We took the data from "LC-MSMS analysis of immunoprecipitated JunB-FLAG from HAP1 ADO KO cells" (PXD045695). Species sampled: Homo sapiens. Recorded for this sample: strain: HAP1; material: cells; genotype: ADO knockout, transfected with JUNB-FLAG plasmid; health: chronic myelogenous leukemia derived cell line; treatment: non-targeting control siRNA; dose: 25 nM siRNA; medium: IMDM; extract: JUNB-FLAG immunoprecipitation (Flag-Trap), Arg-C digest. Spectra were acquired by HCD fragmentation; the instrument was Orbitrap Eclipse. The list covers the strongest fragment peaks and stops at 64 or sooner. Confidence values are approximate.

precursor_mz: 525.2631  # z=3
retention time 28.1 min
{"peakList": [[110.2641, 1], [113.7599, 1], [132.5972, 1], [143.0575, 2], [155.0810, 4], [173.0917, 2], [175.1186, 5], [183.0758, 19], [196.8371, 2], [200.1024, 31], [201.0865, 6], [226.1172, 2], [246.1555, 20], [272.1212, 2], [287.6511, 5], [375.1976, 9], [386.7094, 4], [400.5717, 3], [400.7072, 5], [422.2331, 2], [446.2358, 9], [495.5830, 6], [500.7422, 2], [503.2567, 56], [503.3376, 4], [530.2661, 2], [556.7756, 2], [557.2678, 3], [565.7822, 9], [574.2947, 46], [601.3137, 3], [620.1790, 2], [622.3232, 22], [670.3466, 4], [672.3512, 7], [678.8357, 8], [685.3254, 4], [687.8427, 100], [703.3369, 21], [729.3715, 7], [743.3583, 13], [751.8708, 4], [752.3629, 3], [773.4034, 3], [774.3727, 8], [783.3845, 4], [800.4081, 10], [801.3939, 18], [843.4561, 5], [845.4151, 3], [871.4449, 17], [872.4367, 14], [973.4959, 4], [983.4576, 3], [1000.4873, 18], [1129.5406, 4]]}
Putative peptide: AQMLREAAEAGAEAR - high
Mods: none | Molecular formula: C63H108N22O23S | Theoretical neutral mass: 1572.7678 Da | Mass error: -0.2 ppm | Share of listed intensity explained: 82% | Bond coverage: 13 of 14 | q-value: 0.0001 | Protein: Protein scribble homolog (SCRIB, Q14160) | Residues: 1401-1415 | Taxon: Homo sapiens | Precursor neutral mass: 1572.767 Da | Order not shown by the fragments: R5-E6
Marked peaks: y1 175.1186 | y2 246.1555 | y3 375.1976 | y4 446.2358 | y5 503.2567 | y6 574.2947 | y6++ 287.6511 | y7 703.3369 | y8 774.3727 | y9 845.4151 | y11++ 565.7822 | y12++ 622.3232 | y13++ 687.8427 | y14++ 751.8708 | b2 200.1024 | b6 729.3715 | b7 800.4081 | b7++ 400.7072 | b8 871.4449 | b9 1000.4873 | b9++ 500.7422 | y6-NH3 557.2678 | y7-H2O 685.3254 | y11-H2O++ 556.7756 | y13-H2O++ 678.8357 | y14-NH3++ 743.3583 | b2-NH3 183.0758 | b7-NH3 783.3845 | b9-NH3 983.4576 | int EA-CO 173.0917 | int EA 201.0865